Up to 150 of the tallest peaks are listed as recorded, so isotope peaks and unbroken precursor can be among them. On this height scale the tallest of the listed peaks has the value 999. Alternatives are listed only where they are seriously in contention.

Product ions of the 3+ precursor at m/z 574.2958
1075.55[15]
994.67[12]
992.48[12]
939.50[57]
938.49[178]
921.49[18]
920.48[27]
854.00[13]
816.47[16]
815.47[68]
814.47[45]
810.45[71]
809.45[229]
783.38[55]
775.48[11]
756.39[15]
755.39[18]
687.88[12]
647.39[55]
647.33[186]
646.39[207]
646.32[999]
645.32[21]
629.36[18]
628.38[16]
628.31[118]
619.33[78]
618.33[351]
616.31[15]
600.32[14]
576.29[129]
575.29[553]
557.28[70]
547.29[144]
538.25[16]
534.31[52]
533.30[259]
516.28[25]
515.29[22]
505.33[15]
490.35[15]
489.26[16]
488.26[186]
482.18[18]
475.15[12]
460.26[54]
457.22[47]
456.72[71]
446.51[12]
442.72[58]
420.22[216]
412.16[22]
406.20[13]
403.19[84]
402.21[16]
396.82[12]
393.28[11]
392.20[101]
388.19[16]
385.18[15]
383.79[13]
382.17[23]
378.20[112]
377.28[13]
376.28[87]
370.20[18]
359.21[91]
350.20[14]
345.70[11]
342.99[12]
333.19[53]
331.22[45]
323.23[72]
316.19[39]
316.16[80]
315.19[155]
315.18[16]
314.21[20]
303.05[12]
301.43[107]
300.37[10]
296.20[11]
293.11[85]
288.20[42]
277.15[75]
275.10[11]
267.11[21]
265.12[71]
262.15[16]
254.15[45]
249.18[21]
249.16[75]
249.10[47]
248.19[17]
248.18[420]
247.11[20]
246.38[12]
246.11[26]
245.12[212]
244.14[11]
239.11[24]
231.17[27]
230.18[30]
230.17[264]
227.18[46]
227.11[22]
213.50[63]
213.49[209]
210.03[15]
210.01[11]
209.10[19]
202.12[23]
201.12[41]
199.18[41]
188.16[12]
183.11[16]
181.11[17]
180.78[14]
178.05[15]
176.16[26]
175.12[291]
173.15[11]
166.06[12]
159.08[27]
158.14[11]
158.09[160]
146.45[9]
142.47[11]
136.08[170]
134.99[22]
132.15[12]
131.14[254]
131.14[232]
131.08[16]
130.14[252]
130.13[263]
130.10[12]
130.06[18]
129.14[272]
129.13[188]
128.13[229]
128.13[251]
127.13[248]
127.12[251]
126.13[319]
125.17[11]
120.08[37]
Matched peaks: 175.12 -> y1, 262.15 -> y2, 333.19 -> y3, 420.22 -> y4, 533.30 -> y5, 646.39 -> y6, 809.45 -> y7, 938.49 -> y8, 1075.55 -> y9, 359.21 -> b1, 488.26 -> b2, 646.32 -> b4, 783.38 -> b5, 392.20 -> b5 2+, 456.72 -> b6 2+, 538.25 -> b7 2+, 158.09 -> y1-NH3, 244.14 -> y2-H2O, 245.12 -> y2-NH3, 315.18 -> y3-H2O, 316.16 -> y3-NH3, 402.21 -> y4-H2O, 403.19 -> y4-NH3, 515.29 -> y5-H2O, 516.28 -> y5-NH3, 628.38 -> y6-H2O, 629.36 -> y6-NH3, 315.19 -> y6-NH3 2+, 920.48 -> y8-H2O, 557.28 -> b3-H2O, 628.31 -> b4-H2O, 331.22 -> a1, 460.26 -> a2, 547.29 -> a3, 618.33 -> a4, 755.39 -> a5, 131.08 -> internal SA-CO, 159.08 -> internal SA, 181.11 -> internal AH-CO, 183.11 -> internal LS-H2O, 199.18 -> internal LL-CO, 201.12 -> internal LS, 209.10 -> internal AH, 227.18 -> internal LL, 239.11 -> internal HE-CO, 246.11 -> internal SAS, 249.10 -> internal HE-H2O, 249.16 -> internal YL-CO, 265.12 -> internal EY-CO, 267.11 -> internal HE, 275.10 -> internal EY-H2O, 277.15 -> internal YL, 293.11 -> internal EY, 296.20 -> internal LLS-H2O, 314.21 -> internal LLS, 388.19 -> internal EYL-H2O, 406.20 -> internal EYL, 136.08 -> Imm-Y, 230.17 -> cleaved tag, 126.13 -> reporter, 127.12 -> reporter, 127.13 -> reporter, 128.13 -> reporter, 128.13 -> reporter, 129.13 -> reporter, 129.14 -> reporter, 130.13 -> reporter, 130.14 -> reporter, 131.14 -> reporter, 131.14 -> reporter, 132.15 -> reporter 13C, 231.17 -> cleaved tag 13C, 457.22 -> b6 2+ 13C, 489.26 -> b2 13C, 534.31 -> y5 13C, 619.33 -> a4 13C, 647.33 -> b4 13C, 647.39 -> y6 13C, 756.39 -> a5 13C, 810.45 -> y7 13C, 921.49 -> y8-H2O 13C, 939.50 -> y8 13C
What it could be:
#1 [+229.1629]-EESAHEYLLSASR - firm, 99%
Mods: a TMT 6/10/11-plex tag on the N-terminus
Formula: C71[13C]4H118N19[15N]O26
Error: +1.5 ppm
Explained intensity: 76%
Taxon: Mus musculus
Measured neutral mass: 1719.866 Da
Stretches of unproven order: S3-A4

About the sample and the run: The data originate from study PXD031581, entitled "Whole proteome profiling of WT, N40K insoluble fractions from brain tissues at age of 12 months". The sample is from Mus musculus. Sample conditions: run type: fraction series; material: hippocampus; time: 12 months of age; extract: RIPA-insoluble fraction (8 M urea, 2% SDS); tmt mix: wild type and N40K transgenic; fraction: 28. Digestion of the proteins employed trypsin. Tandem mass spectra were obtained on Q Exactive HF by means of HCD fragmentation.